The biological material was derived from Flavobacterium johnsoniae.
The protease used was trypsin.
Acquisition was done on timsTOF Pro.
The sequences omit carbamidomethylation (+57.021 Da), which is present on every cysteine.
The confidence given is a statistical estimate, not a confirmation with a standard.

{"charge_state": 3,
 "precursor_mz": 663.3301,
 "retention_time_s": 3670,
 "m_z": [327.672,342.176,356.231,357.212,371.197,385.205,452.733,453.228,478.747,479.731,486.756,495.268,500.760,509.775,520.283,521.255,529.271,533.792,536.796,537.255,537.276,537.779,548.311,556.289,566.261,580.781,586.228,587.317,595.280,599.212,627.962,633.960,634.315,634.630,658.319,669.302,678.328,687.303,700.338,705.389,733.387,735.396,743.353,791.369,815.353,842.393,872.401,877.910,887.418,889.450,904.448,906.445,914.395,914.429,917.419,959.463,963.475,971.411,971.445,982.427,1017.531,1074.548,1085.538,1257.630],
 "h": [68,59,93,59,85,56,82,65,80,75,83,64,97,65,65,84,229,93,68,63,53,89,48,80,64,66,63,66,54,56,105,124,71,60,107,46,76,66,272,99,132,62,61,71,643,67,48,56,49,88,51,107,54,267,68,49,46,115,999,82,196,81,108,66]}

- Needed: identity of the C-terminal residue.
  Lysine (K)

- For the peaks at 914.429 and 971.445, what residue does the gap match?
  Gap 57.016: glycine (G), residue mass 57.021.

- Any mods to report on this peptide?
  Negative.

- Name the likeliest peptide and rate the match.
  1. IKDYNVGNIGVDYDFGAK, 99%

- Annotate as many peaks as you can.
  971.45,y9
815.35,y7
700.34,y6
914.43,y8
529.27,b10-NH3++
1017.53,b9
733.39,b6
705.39,a6
500.76,b9-NH3++
537.78,b10++
452.73,b8++
1074.55,b10
634.32,b5
587.32,b11++
520.28,b4
342.18,internal GNIG
357.21,b3
385.21,internal IGVD
537.28,y5
904.45,b8
887.42,b8-NH3